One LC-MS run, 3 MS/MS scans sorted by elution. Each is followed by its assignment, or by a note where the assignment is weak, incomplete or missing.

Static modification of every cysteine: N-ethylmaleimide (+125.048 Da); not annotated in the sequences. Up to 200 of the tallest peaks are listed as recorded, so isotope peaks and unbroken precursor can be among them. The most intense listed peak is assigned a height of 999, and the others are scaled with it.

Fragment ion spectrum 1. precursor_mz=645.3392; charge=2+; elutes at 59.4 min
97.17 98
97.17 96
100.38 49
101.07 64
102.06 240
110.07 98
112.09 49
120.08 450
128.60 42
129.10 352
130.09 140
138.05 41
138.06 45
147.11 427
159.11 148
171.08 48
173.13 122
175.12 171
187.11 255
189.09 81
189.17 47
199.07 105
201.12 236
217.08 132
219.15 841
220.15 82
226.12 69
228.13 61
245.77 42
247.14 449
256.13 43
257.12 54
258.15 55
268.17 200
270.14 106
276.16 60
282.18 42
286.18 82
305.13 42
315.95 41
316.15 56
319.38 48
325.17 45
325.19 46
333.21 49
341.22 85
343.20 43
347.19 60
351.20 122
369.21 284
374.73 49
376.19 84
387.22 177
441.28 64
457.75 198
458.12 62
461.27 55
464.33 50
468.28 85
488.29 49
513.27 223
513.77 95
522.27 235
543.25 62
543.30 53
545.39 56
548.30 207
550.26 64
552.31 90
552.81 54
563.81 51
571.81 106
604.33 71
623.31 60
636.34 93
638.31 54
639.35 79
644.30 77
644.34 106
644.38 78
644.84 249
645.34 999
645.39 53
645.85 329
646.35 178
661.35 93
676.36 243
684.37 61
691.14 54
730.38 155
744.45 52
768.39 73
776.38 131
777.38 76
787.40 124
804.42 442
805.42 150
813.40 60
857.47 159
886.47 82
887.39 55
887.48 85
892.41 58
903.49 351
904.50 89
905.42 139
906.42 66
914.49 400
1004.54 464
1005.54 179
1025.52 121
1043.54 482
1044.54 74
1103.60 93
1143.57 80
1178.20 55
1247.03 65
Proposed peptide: FVEGPNEKIEK
Reliability: probable, 90%
Other contenders: nothing close
Fragment annotation: 147.11 [y1] | 276.16 [y2] | 857.47 [y7] | 914.49 [y8] | 457.75 [y8++] | 1043.54 [y9] | 522.27 [y9++] | 571.81 [y10++] | 247.14 [b2] | 376.19 [b3] | 1143.57 [b10] | 129.10 [y1-H2O] | 130.09 [y1-NH3] | 258.15 [y2-H2O] | 1025.52 [y9-H2O] | 513.27 [y9-H2O++] | 219.15 [a2] | 636.34 [precursor-H2O++] | 645.34 [precursor++] | 102.06 [imm(E)] | 120.08 [imm(F)] | 220.15 [a2 iso1] | 513.77 [y9-H2O++ iso1] | 645.85 [precursor++ iso1] | 646.35 [precursor++ iso2] | 1044.54 [y9 iso1]
Probably co-isolated: VSVTVQQSQSVK [z=2] - 187.11 [b2] | 286.18 [b3] | 333.21 [y3] | 387.22 [b4] | 461.27 [y4] | 548.30 [y5] | 676.36 [y6] | 804.42 [y7] | 903.49 [y8] | 1004.54 [y9]

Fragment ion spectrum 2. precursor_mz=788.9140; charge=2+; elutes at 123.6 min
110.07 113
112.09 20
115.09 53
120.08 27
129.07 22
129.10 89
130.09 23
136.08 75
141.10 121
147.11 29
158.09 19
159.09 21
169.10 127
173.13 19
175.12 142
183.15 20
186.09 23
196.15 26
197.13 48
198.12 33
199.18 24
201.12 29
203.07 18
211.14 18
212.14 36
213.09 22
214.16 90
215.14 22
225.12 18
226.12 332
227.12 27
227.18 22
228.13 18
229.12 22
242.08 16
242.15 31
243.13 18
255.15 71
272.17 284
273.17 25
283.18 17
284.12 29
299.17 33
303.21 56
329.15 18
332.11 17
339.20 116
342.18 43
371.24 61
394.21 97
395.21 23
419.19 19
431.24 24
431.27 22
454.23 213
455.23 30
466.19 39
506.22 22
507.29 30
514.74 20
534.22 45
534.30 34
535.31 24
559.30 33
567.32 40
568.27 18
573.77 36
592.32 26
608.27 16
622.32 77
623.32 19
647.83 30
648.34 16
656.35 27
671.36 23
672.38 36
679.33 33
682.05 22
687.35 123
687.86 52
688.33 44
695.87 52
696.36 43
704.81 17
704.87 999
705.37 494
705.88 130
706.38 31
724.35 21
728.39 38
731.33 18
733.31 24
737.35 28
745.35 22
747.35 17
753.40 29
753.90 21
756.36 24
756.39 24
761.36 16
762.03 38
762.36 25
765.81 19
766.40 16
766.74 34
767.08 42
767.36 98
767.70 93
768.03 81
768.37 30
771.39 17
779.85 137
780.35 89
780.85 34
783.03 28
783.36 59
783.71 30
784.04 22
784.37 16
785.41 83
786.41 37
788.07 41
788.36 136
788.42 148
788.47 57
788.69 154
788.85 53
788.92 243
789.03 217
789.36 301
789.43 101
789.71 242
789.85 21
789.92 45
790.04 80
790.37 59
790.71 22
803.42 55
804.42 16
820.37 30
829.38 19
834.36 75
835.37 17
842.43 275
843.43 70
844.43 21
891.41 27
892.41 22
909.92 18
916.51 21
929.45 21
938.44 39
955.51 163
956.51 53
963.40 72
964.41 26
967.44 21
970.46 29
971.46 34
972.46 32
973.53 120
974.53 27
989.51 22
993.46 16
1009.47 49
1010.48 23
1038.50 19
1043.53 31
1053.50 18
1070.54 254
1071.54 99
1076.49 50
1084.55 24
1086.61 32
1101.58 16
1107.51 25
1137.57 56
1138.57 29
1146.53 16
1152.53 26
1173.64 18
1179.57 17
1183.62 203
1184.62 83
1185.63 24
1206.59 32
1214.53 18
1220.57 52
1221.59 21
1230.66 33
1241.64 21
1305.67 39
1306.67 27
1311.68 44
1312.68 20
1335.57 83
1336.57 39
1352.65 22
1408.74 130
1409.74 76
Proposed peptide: TGSTGSLGLMLQQQR
Reliability: probable, 85%
Other contenders: nothing close
Fragment annotation: 175.12 [y1] | 431.24 [y3] | 559.30 [y4] | 672.38 [y5] | 803.42 [y6] | 916.51 [y7] | 973.53 [y8] | 1086.61 [y9] | 1173.64 [y10] | 1230.66 [y11] | 158.09 [y1-NH3] | 329.15 [b4-H2O] | 756.39 [b9-H2O] | 112.09 [imm(R-NH3)] | 804.42 [y6 iso1] | 974.53 [y8 iso1]

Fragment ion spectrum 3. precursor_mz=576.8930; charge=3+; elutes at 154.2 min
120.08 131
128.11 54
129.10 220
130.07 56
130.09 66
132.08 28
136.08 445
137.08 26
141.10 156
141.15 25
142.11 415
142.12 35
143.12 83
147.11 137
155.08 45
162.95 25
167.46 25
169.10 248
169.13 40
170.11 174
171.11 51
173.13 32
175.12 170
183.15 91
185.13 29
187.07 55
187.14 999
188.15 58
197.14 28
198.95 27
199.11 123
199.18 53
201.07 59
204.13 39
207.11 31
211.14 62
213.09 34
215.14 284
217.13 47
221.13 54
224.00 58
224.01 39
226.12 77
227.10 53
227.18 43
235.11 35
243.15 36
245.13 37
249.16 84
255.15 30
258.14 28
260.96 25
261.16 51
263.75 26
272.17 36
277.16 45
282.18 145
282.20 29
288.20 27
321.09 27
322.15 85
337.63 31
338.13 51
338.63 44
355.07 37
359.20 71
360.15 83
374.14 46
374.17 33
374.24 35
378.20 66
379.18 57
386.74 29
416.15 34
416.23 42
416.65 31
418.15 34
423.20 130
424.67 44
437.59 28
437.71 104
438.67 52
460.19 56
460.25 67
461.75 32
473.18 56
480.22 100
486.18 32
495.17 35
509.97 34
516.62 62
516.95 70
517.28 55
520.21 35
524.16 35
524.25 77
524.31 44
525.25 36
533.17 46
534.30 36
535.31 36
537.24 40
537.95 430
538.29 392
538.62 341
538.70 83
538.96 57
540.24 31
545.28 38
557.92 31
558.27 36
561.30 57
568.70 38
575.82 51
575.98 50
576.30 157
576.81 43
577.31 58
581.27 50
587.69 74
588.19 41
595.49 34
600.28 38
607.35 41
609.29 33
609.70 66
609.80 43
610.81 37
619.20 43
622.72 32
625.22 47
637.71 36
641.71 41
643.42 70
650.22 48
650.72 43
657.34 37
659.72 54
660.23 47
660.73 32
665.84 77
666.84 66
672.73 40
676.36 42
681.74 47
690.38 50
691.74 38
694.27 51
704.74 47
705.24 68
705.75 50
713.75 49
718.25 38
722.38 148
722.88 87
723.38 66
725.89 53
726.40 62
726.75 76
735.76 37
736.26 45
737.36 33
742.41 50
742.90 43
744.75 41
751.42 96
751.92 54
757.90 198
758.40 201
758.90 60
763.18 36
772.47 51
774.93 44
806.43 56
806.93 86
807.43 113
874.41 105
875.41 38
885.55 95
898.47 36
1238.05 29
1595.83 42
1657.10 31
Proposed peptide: unassigned

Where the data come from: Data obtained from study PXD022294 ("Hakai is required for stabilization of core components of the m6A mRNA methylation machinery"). The origin of the sample is Drosophila melanogaster. Conditions of this sample: strain: S2R+; material: cells; genotype: control knockdown (lacZ dsRNA). Peptides were generated by digestion with trypsin. Note that the data were acquired on Q Exactive Plus with HCD fragmentation.